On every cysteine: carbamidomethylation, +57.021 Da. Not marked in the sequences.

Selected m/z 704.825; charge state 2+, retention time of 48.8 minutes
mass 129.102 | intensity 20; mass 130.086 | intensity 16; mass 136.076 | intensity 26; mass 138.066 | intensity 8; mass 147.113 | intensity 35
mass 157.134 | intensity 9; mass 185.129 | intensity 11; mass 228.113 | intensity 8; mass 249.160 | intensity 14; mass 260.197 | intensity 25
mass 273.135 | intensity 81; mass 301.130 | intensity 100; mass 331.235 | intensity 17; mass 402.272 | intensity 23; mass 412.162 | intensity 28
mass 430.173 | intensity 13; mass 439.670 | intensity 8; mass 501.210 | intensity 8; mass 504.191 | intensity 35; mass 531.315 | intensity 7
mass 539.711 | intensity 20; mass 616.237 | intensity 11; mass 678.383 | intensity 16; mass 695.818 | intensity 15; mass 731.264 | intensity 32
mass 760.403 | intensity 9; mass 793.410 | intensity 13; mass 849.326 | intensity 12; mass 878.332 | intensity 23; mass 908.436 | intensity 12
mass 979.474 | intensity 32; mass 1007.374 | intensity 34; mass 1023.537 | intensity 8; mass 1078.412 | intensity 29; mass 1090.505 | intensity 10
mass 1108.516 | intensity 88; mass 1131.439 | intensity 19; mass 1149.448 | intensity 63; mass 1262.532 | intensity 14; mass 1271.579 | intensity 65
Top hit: HYEADDFEAAIK - confident, 99%
PTMs: none
Formula: C63H89N15O22
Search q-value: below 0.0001
Order not shown by the fragments: none
Peak assignments: 129.102 is y1-H2O; 130.086 is y1-NH3; 136.076 is Y immonium; 147.113 is y1; 157.134 is internal AI-CO; 185.129 is internal AI; 260.197 is y2; 273.135 is a2; 301.130 is b2; 331.235 is y3; 402.272 is y4; 412.162 is b3-H2O; 430.173 is b3; 439.670 is b7++; 501.210 is b4; 504.191 is b8++; 531.315 is y5; 539.711 is b9++; 616.237 is b5; 678.383 is y6; 695.818 is prec-H2O++; 731.264 is b6; 793.410 is y7; 878.332 is b7; 908.436 is y8; 979.474 is y9; 1007.374 is b8; 1078.412 is b9; 1090.505 is y10-H2O; 1108.516 is y10; 1131.439 is b10-H2O; 1149.448 is b10; 1262.532 is b11; 1271.579 is y11

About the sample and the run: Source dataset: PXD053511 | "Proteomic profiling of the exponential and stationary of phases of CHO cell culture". Sampled organism(s): Cricetulus griseus. Sample details: strain: CHO-K1GS (non-antibody producing); material: cell pellet; medium: CD FortiCHO with 4 mM L-glutamine; treatment: cycloheximide before harvest; dose: 100 µg/ml for 5 min; time: 96 h (exponential phase). Protease used: trypsin. Setup: Orbitrap Eclipse, HCD.